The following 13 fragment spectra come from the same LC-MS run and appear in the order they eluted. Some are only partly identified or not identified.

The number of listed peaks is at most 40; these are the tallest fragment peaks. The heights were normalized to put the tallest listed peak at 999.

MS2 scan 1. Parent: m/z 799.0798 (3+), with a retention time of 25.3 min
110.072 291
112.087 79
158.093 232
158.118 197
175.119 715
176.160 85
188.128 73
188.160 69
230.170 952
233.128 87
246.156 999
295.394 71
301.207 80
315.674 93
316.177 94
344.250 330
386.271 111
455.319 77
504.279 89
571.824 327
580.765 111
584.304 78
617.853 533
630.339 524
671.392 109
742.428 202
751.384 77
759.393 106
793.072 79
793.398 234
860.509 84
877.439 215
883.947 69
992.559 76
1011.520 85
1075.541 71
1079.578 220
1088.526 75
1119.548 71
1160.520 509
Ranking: {"(tmt)-REDC(cam)SPADK(tmt)PYIEEAR selected as M+1": "85%"}
Formula: C96[13C]8H166N26[15N]2O34S | Monoisotopic mass: 2393.2051 Da | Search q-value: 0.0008 | Neutral mass: 2394.218 Da (M+1 peak) | Order not fixed by the main ion series: E2-D3, C4-D8, P10-E14
Ions assigned:
y1 175.12
y2 246.16
y7 877.44
y8++ 617.85
b1 386.27
b3 630.34
b3++ 315.67
b8 1160.52
b8++ 580.77
b9++ 759.39
y1-NH3 158.09
precursor-NH3+++ 793.07
int. K(tmt)P 455.32
Imm-R-NH3 112.09
cleaved tag 230.17
b3++ iso1 316.18

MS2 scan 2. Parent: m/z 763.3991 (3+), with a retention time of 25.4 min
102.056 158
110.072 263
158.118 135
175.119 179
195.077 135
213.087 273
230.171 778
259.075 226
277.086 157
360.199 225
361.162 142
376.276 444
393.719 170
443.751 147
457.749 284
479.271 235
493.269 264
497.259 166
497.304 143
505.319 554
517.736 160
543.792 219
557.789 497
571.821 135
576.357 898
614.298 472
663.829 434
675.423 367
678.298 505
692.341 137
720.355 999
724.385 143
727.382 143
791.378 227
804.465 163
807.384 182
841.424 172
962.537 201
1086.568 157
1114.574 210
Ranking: unassigned
Neutral mass: 2287.175 Da

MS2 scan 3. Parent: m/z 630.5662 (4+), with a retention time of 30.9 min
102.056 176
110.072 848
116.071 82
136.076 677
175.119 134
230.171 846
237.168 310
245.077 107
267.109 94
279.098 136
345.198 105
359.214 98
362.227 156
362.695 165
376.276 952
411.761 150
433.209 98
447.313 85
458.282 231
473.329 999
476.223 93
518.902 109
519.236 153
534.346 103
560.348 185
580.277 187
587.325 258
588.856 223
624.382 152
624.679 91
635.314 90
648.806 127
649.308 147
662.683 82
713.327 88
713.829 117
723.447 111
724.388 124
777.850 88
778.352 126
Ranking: {"(tmt)-EVEHYE(me)EHEEYVTEPK(tmt)": "45%", "(tmt)-EVEHYEE(me)HEEYVTEPK(tmt)": "45%"}
Localization is not certain.
Neutral mass: 2518.236 Da
Ions assigned for the first candidate:
y1 376.28
y2 473.33
y2++ 237.17
b1 359.21
b2 458.28
b3 587.33
b4 724.39
b4++ 362.70
b7++ 580.28
b8++ 648.81
b9++ 713.33
b10++ 777.85
b10+++ 518.90
int. EH 267.11
Imm-E 102.06
Imm-H 110.07
Imm-Y 136.08
cleaved tag 230.17
b10+++ iso1 519.24
b8++ iso1 649.31
b9++ iso1 713.83
b10++ iso1 778.35

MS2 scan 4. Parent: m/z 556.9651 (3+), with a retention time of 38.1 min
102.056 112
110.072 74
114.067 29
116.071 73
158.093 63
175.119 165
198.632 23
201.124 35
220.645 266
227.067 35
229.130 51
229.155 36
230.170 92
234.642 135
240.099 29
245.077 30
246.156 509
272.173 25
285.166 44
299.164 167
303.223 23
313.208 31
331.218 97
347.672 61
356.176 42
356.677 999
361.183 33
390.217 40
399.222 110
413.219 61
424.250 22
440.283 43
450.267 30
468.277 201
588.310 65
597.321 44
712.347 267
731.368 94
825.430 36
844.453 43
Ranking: {"(tmt)-THEDILE(me)NLDAR": "90%"}
Formula: C68[13C]4H118N19[15N]O25 | Monoisotopic mass: 1667.8682 Da | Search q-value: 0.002 | Neutral mass: 1667.873 Da | Order not fixed by the main ion series: N8-L9
Ions assigned:
y1 175.12
y2 246.16
y3 361.18
y5 588.31
y6 731.37
y7 844.45
b1 331.22
b2 468.28
b2++ 234.64
b3 597.32
b3++ 299.16
b4 712.35
b4++ 356.68
b5 825.43
b5++ 413.22
y1-NH3 158.09
y2-NH3 229.13
b2-H2O 450.27
b4-H2O++ 347.67
a1 303.22
a2 440.28
int. ED-H2O 227.07
int. ED 245.08
Imm-E 102.06
Imm-H 110.07
cleaved tag 230.17

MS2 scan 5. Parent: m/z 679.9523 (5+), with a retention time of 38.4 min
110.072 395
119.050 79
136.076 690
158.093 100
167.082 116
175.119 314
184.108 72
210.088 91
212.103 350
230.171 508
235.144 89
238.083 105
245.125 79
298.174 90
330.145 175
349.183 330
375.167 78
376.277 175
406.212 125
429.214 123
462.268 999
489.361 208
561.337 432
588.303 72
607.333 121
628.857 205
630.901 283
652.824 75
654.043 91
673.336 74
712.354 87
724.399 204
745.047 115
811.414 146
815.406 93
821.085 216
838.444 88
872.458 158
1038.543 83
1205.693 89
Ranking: {"(tmt)-HK(succ)TDLNHENLK(tmt)GGDDLDPNYVLSSR": "90%"}
Formula: C140[13C]8H233N39[15N]2O50 | Monoisotopic mass: 3394.7159 Da | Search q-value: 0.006 | Neutral mass: 3394.725 Da | Order not fixed by the main ion series: H1-K2, T3-D4, L5-N6, N9-D15, L16-D17
Ions assigned:
y1 175.12
y3 349.18
y4 462.27
y5 561.34
y6 724.40
y7 838.44
b2++ 298.17
b4 811.41
b4++ 406.21
b6 1038.54
b7++ 588.30
b8++ 652.82
b15+++ 745.05
b17+++ 821.09
y1-NH3 158.09
y2-NH3 245.13
int. PN-CO 184.11
int. PN 212.10
int. PNY 375.17
Imm-H 110.07
Imm-Y 136.08
cleaved tag 230.17

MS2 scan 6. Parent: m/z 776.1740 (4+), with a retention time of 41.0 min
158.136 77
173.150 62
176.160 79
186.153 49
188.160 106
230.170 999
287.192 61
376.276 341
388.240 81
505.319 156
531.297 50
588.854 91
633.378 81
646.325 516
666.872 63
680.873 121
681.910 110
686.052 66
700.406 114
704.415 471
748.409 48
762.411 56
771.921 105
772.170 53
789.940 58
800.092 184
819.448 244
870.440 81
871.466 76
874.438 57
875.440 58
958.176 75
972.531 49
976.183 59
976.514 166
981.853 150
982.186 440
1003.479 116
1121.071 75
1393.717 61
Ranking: {"(tmt)-GTE(me)DEVEK(tmt)YSESVK(tmt)DAQEK(tmt)": "90%"}
Formula: C123[13C]16H225N27[15N]4O47 | Monoisotopic mass: 3100.6587 Da | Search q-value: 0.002 | Neutral mass: 3100.667 Da | Order not fixed by the main ion series: E5-V6, S10-E11, S12-V13
Ions assigned:
y1 376.28
y2 505.32
y3 633.38
y4 704.42
y5 819.45
y6++ 588.85
y8++ 681.91
y10++ 789.94
y11++ 871.47
y12+++ 700.41
b1 287.19
b2 388.24
b3 531.30
b4 646.33
b6 874.44
b7 1003.48
b8++ 680.87
b9++ 762.41
b11++ 870.44
b15+++ 800.09
precursor-NH3++++ 771.92
cleaved tag 230.17
precursor-NH3++++ iso1 772.17
b6 iso1 875.44

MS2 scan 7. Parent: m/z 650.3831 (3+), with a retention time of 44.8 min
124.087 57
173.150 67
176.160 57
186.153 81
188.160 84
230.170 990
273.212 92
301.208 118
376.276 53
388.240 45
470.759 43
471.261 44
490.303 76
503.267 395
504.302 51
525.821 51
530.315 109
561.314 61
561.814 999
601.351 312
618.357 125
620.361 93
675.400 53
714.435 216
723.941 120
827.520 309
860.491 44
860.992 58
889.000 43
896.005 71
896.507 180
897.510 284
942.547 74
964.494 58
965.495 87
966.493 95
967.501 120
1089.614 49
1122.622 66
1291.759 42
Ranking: {"(tmt)-ASDK(tmt)FDIIAD(-h2o)GK(tmt)": "90%"}
Formula: C80[13C]12H148N17[15N]3O25 | Monoisotopic mass: 1948.1238 Da | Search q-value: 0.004 | Neutral mass: 1948.127 Da | Order not fixed by the main ion series: D10-G11
Ions assigned:
y1 376.28
y3 530.32
y4 601.35
y5 714.44
y6 827.52
y7 942.55
y8 1089.61
y9++ 723.94
b1 301.21
b2 388.24
b3 503.27
b5++ 504.30
b6 1122.62
b6++ 561.81
b7++ 618.36
a1 273.21
int. DK(tmt)F 620.36
cleaved tag 230.17

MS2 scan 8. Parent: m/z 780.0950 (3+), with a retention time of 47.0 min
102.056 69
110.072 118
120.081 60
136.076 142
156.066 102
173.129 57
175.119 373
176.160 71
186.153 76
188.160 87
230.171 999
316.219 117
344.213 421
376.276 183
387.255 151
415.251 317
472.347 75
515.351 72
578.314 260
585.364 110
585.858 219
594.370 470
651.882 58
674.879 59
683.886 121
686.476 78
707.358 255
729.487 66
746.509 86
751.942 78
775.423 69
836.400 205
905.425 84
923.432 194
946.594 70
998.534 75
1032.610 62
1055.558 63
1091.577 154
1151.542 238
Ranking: {"(tmt)-NAYEESLEHLE(me)TFK(tmt)R": "45%", "(tmt)-NAYEESLE(me)HLETFK(tmt)R": "40%"}
Localization is not certain.
Neutral mass: 2337.263 Da
Ions assigned for the first candidate:
y1 175.12
b1 344.21
b2 415.25
b3 578.31
b4 707.36
b5 836.40
b6 923.43
y2-NH3 515.35
b6-H2O 905.43
a1 316.22
a2 387.26
Imm-E 102.06
Imm-H 110.07
Imm-F 120.08
Imm-Y 136.08
cleaved tag 230.17

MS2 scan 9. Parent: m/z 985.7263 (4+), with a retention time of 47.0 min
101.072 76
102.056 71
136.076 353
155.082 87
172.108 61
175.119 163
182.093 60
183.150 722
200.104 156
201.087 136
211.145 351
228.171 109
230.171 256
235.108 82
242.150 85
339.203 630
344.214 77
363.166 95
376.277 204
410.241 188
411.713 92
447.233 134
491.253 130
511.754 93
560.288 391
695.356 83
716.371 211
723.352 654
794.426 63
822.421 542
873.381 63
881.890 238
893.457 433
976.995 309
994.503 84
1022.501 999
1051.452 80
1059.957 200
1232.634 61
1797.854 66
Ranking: {"(tmt)-NSEYVAEPIQAYIIPSGDAHQSEYIAPC(cam)DC(cam)RR selected as M+1": "90%"}
Formula: C167[13C]4H261N46[15N]O56S2 | Monoisotopic mass: 3937.8566 Da | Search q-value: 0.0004 | Neutral mass: 3938.876 Da (M+1 peak) | Order not fixed by the main ion series: S2-E3, P8-I9, Q10-I14, P15-D18, A19-D29, C30-R31
Ions assigned:
y1 175.12
y3 491.25
y14++ 881.89
y18++ 1059.96
b1 344.21
b3 560.29
b4 723.35
b5 822.42
b6 893.46
b7 1022.50
b9 1232.63
y14-NH3++ 873.38
y18-NH3++ 1051.45
a4 695.36
a5 794.43
a7 994.50
int. QA-CO 172.11
int. PI-CO 183.15
int. QA 200.10
int. AE 201.09
int. PI 211.15
int. AY 235.11
int. IQ 242.15
int. PIQ 339.20
int. QAY 363.17
int. PIQA 410.24
Imm-Q 101.07
Imm-E 102.06
Imm-Y 136.08
cleaved tag 230.17

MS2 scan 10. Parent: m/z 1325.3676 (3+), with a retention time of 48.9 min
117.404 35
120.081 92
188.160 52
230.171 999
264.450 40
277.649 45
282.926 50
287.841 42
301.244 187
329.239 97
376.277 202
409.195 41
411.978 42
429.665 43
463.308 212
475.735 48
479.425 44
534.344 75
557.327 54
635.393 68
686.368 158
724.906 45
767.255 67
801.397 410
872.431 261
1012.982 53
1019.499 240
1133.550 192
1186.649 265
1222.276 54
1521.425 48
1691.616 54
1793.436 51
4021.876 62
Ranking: {"(tmt)-VNNEDAFNPTISSSTSSVTIAK(tmt)PM(ox)LEETASK(tmt) selected as M+2": "80%", "(tmt)-VNNEDAFNPTISSSTSSVTIAK(tmt)P(ox)MLEETASK(tmt) selected as M+2": "5%", "(tmt)-VNNEDAFNP(ox)TISSSTSSVTIAK(tmt)PMLEETASK(tmt) selected as M+2": "5%"}
Localization is not certain.
Neutral mass: 3973.081 Da (M+2 peak)
Ions assigned for the first candidate:
y1 376.28
y2 463.31
y3 534.34
y4 635.39
b1 329.24
b3 557.33
b4 686.37
b5 801.40
b6 872.43
b7 1019.50
b8 1133.55
y9-CH4SO 1186.65
a1 301.24
Imm-F 120.08
cleaved tag 230.17

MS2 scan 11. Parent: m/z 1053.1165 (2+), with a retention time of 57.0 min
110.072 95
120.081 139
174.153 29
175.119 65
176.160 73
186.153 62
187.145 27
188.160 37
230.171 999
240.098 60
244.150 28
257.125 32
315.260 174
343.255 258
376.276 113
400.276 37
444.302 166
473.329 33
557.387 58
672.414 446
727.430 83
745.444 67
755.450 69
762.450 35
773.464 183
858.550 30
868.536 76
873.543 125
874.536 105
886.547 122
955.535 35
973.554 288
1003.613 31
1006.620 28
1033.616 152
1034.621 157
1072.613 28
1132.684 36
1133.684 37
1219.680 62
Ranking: {"(tmt)-LTLDTIFVPNTGK(succ)K(tmt)": "90%"}
Formula: C91[13C]8H163N19[15N]2O28 | Monoisotopic mass: 2104.2186 Da | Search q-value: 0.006 | Neutral mass: 2104.218 Da | Order not fixed by the main ion series: P9-N10, T11-K13
Ions assigned:
y1 376.28
y4 762.45
y6 973.55
y7 1072.61
y8 1219.68
b1 343.26
b2 444.30
b3 557.39
b4 672.41
b5 773.46
b6 886.55
b7 1033.62
b8 1132.68
y6-H2O 955.54
b5-H2O 755.45
b6-H2O 868.54
a1 315.26
a6 858.55
Imm-F 120.08
cleaved tag 230.17
b7 iso1 1034.62
b8 iso1 1133.68

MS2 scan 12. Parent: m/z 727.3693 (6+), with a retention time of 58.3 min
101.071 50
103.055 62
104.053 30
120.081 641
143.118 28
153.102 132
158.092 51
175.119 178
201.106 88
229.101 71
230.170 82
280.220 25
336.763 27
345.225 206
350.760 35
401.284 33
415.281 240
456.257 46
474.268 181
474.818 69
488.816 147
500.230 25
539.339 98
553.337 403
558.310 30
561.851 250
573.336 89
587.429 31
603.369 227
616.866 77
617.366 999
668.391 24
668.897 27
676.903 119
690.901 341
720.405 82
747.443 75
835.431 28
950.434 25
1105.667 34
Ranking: {"(tmt)-K(tmt)IEFEQFLPMMQAISNNK(tmt)DQGGYEDFVEGLR and a calcium ion in place of two protons (+37.947 Da), position not fixed by the fragments": "40%"}
Neutral mass: 4358.172 Da
Ions assigned:
y1 175.12
y3 345.23
y4 474.27
y5 573.34
y6 720.41
y7 835.43
b1 587.43
b2++ 350.76
b3++ 415.28
b4++ 488.82
b5 1105.67
b5++ 553.34
b6++ 617.37
b7++ 690.90
b8++ 747.44
y1-NH3 158.09
y4-H2O 456.26
int. PM-CO 201.11
int. PM 229.10
Imm-Q 101.07
Imm-M 104.05
Imm-F 120.08
cleaved tag 230.17

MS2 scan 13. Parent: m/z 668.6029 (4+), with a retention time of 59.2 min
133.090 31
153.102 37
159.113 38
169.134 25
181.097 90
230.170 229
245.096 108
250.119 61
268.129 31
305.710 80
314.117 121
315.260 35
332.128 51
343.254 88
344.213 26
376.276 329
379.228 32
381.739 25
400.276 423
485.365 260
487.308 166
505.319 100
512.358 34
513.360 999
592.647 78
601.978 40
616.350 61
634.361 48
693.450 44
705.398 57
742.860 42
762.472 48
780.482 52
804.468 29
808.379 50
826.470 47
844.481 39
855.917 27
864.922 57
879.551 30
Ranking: {"(tmt)-LGIPM(ox)SVLMGANIASEVAEEK(tmt), carrying a potassium ion in place of a proton (+37.956 Da) at an undetermined site": "85%"}
Neutral mass: 2670.382 Da
Ions assigned:
y1 376.28
y2 505.32
y3 634.36
y4 705.40
y5 804.47
y12++ 742.86
y13++ 808.38
y14++ 864.92
b1 343.25
b2 400.28
b3 513.36
b6 844.48
y2-H2O 487.31
y3-H2O 616.35
y14-H2O++ 855.92
b5-CH4SO 693.45
b6-CH4SO 780.48
b6-H2O 826.47
b7-CH4SO 879.55
a1 315.26
a3 485.37
int. PM(ox) 245.10
int. PM(ox)S-H2O 314.12
int. PM(ox)S 332.13
cleaved tag 230.17

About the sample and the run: Derived from Mus musculus. The sample: strain: C57BL/6 background; material: tibialis anterior muscle; health: mixed: healthy and Duchenne muscular dystrophy models; time: 80 weeks of age; multiplexed genotypes: wild type, mdx, mdx52 (3 mice each); fraction: IEF fraction 44. Digestion of the proteins employed trypsin. Acquired on Q Exactive with HCD.